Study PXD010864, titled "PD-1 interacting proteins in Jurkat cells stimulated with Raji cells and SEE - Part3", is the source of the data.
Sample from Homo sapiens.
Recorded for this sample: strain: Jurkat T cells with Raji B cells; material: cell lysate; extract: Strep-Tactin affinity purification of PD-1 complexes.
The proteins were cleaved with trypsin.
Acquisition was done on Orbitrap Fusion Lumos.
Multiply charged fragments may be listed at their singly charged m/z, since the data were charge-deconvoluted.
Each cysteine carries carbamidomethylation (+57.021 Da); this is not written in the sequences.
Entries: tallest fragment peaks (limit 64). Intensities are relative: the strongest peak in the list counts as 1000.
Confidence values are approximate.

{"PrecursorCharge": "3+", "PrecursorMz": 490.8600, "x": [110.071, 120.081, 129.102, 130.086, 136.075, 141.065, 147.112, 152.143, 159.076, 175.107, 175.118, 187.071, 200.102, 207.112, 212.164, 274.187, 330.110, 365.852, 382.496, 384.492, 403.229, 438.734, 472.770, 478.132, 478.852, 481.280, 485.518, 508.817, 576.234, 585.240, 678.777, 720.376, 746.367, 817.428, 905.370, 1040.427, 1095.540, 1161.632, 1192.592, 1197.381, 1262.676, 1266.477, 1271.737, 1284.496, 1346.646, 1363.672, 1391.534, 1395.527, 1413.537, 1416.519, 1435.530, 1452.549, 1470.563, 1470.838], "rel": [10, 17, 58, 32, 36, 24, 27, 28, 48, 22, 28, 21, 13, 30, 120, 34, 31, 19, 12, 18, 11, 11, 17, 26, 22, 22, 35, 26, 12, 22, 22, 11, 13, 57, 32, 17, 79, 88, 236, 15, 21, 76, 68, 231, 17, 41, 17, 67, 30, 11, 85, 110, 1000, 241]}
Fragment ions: 159.08 = a2, 175.12 = y1, 187.07 = b2, 274.19 = y2, 403.23 = y3, 576.23 = y9-H2O++, 585.24 = y9++, 1040.43 = y8, 1197.38 = b10, 1266.48 = y10-H2O, 1284.50 = y10, 1395.53 = y11-H2O, 1413.54 = y11, 1470.56 = precursor
Match: GEDEEENNLEVR with a calcium ion in place of two protons (+37.947 Da) (unlocalised) (good)
Species: Homo sapiens